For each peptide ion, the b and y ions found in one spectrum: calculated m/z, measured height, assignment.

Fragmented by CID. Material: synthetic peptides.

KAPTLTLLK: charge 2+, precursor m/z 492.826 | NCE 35
147.113=2% <y1+>;200.139=14% <b2+>
260.197=2% <y2+>;373.281=2% <y3+>
393.260=56% <y7++>;419.773=1% <b8++>
428.779=5% <y8++>;474.329=4% <y4+>
511.324=1% <b5+>;587.413=4% <y5+>
688.460=6% <y6+>;725.456=6% <b7+>
785.513=100% <y7+>;838.540=14% <b8+>
856.550=62% <y8+>

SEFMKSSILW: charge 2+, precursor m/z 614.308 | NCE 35
205.097=30% <y1+>;217.082=10% <b2+>
318.181=22% <y2+>;364.150=12% <b3+>
431.265=3% <y3+>;455.721=2% <b8++>
495.191=9% <b4+>;506.270=15% <y8++>
512.263=13% <b9++>;518.297=3% <y4+>
570.792=3% <y9++>;605.329=31% <y5+>
623.286=4% <b5+>;710.318=2% <b6+>
733.424=13% <y6+>;797.350=4% <b7+>
864.465=13% <y7+>;910.434=34% <b8+>
1011.533=37% <y8+>;1023.518=100% <b9+>

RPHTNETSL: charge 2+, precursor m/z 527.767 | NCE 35
219.134=9% <y2+>;254.161=100% <b2+>
320.182=6% <y3+>;368.180=8% <b6++>
391.220=4% <b3+>;401.190=4% <y7++>
418.704=26% <b7++>;449.224=6% <y4+>
449.717=34% <y8++>;462.220=52% <b8++>
492.268=11% <b4+>;563.267=2% <y5+>
606.311=4% <b5+>;664.315=2% <y6+>
735.353=14% <b6+>;801.374=84% <y7+>
836.401=13% <b7+>;923.433=4% <b8+>

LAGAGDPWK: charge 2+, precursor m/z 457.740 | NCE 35
147.113=2% <y1+>;185.128=23% <b2+>
242.150=6% <b3+>;313.187=8% <b4+>
365.680=2% <y7++>;370.208=1% <b5+>
401.198=2% <y8++>;430.245=16% <y3+>
485.235=7% <b6+>;545.272=2% <y4+>
602.293=22% <y5+>;673.330=13% <y6+>
730.352=100% <y7+>;768.367=2% <b8+>
801.389=11% <y8+>

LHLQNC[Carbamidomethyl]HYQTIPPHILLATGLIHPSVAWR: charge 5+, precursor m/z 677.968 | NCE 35
251.150=13% <b2+>;358.198=5% <y6++>
364.234=6% <b3+>;412.900=3% <y11+++>
426.727=9% <y7++>;432.235=5% <y3+>
452.216=9% <b7++>;470.231=4% <b11+++>
483.269=3% <y8++>;502.582=4% <b12+++>
531.304=4% <y4+>;533.748=8% <b8++>
534.933=4% <b13+++>;539.811=6% <y9++>
549.663=4% <y15+++>;568.322=13% <y10++>
580.619=97% <b14+++>;595.349=1% <y16+++>
597.777=9% <b9++>;606.336=5% <b5+>
618.336=82% <y5+>;618.846=19% <y11++>
627.700=1% <y17+++>;648.301=5% <b10++>
654.365=57% <y12++>;656.009=100% <b16+++>
660.051=65% <y18+++>;693.703=19% <b17+++>
697.746=4% <y19+++>;704.843=21% <b11++>
710.907=44% <y13++>;715.389=42% <y6+>
717.382=19% <b18+++>;731.428=3% <y20+++>
751.065=6% <b19+++>;753.370=9% <b12++>
766.366=4% <b6+>;767.449=77% <y14++>
770.072=5% <b20+++>;774.114=1% <y21+++>
801.896=9% <b13++>;807.767=17% <b21+++>
823.991=14% <y15++>;828.469=8% <y22+++>
845.462=5% <b22+++>;852.448=14% <y7+>
870.425=14% <b14++>;874.155=4% <y23+++>
891.148=5% <b23+++>;892.520=6% <y16++>
903.425=13% <b7+>;923.499=3% <b24+++>
926.967=4% <b15++>;941.047=3% <y17++>
965.532=6% <y8+>;983.509=1% <b16++>
989.573=12% <y18++>;1009.211=3% <b27+++>
1045.894=3% <y27+++>;1066.489=1% <b8+>
1126.094=4% <b19++>;1154.605=4% <b20++>
1211.147=6% <b21++>;1408.679=3% <b11+>